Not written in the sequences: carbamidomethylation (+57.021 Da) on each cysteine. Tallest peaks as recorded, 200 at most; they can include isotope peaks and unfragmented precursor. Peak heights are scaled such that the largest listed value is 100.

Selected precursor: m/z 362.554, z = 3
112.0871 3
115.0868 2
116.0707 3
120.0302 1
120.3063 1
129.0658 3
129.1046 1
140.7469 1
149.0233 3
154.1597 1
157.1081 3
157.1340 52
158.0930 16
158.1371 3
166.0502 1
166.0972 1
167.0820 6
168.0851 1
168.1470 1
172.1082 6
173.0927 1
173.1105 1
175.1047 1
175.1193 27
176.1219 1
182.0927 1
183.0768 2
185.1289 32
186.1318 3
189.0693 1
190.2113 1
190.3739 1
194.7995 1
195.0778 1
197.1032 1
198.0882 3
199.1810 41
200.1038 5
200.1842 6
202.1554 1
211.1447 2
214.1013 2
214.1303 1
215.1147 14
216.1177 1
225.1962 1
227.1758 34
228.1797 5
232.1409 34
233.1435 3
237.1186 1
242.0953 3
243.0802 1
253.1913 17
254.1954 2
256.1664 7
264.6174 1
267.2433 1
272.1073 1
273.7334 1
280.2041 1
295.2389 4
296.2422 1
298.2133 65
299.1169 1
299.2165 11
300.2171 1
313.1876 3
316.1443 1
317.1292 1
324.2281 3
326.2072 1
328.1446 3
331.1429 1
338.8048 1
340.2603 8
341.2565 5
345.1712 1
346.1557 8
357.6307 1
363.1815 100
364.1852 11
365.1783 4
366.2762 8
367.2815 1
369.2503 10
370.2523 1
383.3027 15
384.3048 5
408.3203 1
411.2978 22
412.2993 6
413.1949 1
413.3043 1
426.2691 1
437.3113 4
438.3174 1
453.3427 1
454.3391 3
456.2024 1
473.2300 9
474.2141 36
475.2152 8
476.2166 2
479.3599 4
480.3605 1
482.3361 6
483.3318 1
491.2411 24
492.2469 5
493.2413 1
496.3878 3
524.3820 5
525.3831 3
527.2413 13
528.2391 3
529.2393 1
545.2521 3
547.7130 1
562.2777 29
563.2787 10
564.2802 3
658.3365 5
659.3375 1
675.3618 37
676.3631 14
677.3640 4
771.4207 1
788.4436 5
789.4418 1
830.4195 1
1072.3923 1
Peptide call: ALILLAQMGR (firm, 99%)
Modifications: none
Intensity explained: 71%
Neutral mass: 1084.640 Da
Residues the ladder does not order: A1-L2
Explained peaks:
112.0871	immonium R-NH3
157.1081	y_1-H2O+
157.1340	a_2+
158.0930	y_1-NH3+
158.1371	a_2+ iso1
172.1082	AQ-CO internal
173.1105	AQ-CO internal iso1
175.1193	y_1+
176.1219	y_1+ iso1
182.0927	y_3++
185.1289	b_2+
186.1318	b_2+ iso1
189.0693	MG internal
199.1810	LI-CO internal
200.1038	AQ internal
200.1842	LI-CO internal iso1
214.1303	y_2-H2O+
215.1147	y_2-NH3+
216.1177	y_2-NH3+ iso1
227.1758	LI internal
228.1797	LI internal iso1
232.1409	y_2+
233.1435	y_2+ iso1
280.2041	b_3-H2O+
298.2133	b_3+
299.2165	b_3+ iso1
300.2171	b_3+ iso2
313.1876	LAQ internal
317.1292	QMG internal
331.1429	AQM internal
340.2603	LIL internal
345.1712	y_3-H2O+
346.1557	y_3-NH3+
383.3027	a_4+
384.3048	a_4+ iso1
411.2978	b_4+
412.2993	b_4+ iso1
413.3043	b_4+ iso2
426.2691	LLAQ internal
453.3427	LILL internal
473.2300	y_4-H2O+
474.2141	y_4-NH3+
475.2152	y_4-NH3+ iso1
476.2166	y_4-NH3+ iso2
491.2411	y_4+
492.2469	y_4+ iso1
496.3878	a_5+
524.3820	b_5+
525.3831	b_5+ iso1
545.2521	y_5-NH3+
562.2777	y_5+
563.2787	y_5+ iso1
564.2802	y_5+ iso2
658.3365	y_6-NH3+
659.3375	y_6-NH3+ iso1
675.3618	y_6+
676.3631	y_6+ iso1
677.3640	y_6+ iso2
771.4207	y_7-NH3+
788.4436	y_7+
789.4418	y_7+ iso1

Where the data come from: Organism(s): Homo sapiens. Enzyme used for proteolysis: trypsin. Acquired with HCD fragmentation.